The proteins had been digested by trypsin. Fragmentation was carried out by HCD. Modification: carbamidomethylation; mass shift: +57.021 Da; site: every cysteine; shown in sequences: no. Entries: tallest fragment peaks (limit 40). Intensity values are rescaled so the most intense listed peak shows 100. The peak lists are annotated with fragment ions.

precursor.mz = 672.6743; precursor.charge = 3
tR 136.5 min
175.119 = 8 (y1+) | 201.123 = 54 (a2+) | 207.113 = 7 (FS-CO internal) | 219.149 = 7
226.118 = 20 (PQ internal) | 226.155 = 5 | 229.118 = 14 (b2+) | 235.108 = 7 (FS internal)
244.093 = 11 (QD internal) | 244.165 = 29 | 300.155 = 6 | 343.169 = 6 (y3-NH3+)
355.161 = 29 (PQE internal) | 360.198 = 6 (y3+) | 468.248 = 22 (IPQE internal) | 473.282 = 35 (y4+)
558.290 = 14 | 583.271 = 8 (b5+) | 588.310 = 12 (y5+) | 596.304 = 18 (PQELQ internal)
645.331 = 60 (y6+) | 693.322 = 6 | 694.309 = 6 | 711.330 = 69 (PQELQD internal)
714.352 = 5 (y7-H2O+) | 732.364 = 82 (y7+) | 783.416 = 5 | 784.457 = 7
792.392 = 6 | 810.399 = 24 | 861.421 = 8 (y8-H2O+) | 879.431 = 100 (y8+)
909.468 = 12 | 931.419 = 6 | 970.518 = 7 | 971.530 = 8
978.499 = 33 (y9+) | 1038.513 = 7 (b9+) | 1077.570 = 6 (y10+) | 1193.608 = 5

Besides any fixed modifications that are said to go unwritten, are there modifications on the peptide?
Negative.

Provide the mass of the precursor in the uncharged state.
2015.001 Da = 3 × (m/z − 1.00728).

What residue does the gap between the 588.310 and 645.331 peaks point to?
For a gap of 57.021, the match is glycine (G), with residue mass 57.021.

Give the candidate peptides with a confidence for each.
{"DIPQELQDVVFSGDLNAR": 0.95}